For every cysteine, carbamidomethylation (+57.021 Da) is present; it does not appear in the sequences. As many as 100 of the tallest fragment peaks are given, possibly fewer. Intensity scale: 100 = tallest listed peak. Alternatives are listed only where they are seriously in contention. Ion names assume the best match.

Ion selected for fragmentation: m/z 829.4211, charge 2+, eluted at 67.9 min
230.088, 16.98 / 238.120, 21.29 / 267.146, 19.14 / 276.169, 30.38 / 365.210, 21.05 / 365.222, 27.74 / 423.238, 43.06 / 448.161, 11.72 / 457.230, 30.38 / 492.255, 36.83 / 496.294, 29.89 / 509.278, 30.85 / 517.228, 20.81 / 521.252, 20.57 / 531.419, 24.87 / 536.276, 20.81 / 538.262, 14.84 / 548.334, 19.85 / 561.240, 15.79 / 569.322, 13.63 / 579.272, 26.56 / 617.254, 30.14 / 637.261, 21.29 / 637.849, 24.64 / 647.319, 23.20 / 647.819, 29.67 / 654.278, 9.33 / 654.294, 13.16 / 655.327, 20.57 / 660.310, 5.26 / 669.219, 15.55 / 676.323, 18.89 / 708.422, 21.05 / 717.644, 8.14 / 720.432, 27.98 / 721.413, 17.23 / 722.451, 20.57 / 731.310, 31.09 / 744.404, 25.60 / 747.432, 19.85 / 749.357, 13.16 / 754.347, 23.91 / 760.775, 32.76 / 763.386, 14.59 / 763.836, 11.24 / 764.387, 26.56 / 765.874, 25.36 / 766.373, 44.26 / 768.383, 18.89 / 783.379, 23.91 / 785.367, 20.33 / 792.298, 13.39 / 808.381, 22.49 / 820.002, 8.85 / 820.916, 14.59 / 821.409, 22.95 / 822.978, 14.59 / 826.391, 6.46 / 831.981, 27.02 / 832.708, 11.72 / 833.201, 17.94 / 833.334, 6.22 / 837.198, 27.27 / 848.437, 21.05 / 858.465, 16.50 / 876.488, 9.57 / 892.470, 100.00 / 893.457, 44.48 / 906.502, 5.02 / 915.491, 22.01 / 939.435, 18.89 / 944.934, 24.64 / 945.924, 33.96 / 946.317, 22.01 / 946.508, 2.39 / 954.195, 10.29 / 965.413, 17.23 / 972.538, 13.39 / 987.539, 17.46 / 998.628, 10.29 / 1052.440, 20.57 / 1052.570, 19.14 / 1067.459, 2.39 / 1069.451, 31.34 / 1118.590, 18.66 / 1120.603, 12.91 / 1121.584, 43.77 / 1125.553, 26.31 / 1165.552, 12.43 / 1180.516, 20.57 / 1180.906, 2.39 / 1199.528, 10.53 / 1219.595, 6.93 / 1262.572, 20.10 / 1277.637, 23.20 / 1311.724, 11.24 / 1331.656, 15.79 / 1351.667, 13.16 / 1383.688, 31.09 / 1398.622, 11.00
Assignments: {"365.222": "y3", "720.432": "y6", "892.470": "y8", "1120.603": "y10", "276.169": "b2", "423.238": "b3", "538.262": "b4", "766.373": "b6", "1067.459": "b9", "647.319": "b11++", "987.539": "y9-H2O", "749.357": "b6-NH3", "820.916": "parent-NH3++", "647.819": "b11++ iso1"}
Best match: KFFDDLGDELLFAK - high, 95%
PTMs: none
Molecular formula: C79H116N16O23
Calculated mass: 1656.8399 Da
Precursor error: -7.4 ppm
Share of listed intensity explained: 19%
Cleavages seen: 7 of 13

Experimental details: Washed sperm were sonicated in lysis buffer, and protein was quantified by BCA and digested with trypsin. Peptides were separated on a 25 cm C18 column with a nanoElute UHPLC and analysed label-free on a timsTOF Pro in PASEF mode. Sample conditions: organism: Macaca fascicularis; material: sperm. Proteolysis was carried out with trypsin. Data acquired on timsTOF Pro.